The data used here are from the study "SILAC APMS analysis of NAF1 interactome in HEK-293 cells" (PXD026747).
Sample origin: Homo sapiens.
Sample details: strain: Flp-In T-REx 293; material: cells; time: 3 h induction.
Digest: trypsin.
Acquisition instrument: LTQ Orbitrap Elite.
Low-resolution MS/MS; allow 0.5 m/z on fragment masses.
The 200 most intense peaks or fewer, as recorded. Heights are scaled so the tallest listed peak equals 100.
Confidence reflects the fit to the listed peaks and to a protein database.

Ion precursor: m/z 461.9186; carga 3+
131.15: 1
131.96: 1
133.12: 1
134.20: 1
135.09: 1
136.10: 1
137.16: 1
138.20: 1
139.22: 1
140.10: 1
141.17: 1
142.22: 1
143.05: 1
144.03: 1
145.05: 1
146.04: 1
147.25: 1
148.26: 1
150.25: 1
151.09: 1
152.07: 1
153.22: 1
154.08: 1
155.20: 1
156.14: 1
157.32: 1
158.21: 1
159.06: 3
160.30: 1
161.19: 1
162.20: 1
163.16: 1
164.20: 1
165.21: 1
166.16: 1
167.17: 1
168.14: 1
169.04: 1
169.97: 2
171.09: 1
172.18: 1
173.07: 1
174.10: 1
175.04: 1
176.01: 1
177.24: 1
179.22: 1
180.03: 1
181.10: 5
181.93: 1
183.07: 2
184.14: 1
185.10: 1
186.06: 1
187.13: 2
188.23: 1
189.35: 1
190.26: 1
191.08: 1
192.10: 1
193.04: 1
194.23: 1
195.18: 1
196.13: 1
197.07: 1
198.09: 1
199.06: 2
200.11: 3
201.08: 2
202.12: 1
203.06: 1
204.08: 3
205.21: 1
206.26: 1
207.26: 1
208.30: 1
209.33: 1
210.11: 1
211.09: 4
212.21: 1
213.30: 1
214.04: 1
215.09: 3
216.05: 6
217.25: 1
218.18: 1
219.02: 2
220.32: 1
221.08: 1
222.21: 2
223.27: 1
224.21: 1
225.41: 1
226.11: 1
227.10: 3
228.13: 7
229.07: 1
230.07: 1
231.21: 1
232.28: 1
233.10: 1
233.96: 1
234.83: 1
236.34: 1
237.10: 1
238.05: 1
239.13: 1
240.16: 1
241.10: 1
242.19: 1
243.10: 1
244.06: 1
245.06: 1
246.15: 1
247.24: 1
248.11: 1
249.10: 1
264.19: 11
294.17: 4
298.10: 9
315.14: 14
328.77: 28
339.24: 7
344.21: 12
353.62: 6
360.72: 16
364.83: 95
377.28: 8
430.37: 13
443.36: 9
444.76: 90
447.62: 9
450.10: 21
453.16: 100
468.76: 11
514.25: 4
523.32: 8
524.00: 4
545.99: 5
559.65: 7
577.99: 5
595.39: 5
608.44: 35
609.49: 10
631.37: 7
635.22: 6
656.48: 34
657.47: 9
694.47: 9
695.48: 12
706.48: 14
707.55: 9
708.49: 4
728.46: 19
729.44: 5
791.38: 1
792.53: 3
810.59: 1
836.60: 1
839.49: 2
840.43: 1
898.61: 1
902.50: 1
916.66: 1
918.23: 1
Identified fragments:
ion	m/z
y6^2	364.83
b6	656.48
b6^2	328.77
y6	728.46
b4	430.37
b5^2	264.19
b6 13C	657.47
y11^3	443.36
b9^2	523.32
b7^2	377.28
y3	339.24
y5	631.37
y6 13C	729.44
y1	181.10
Candidate: GR(+6.02)PLPEPYEASR(+6.02) [secure]
Modified residues: a heavy SILAC label on R2 and a heavy SILAC label on R12
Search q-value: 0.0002
Observed mass: 1382.734 Da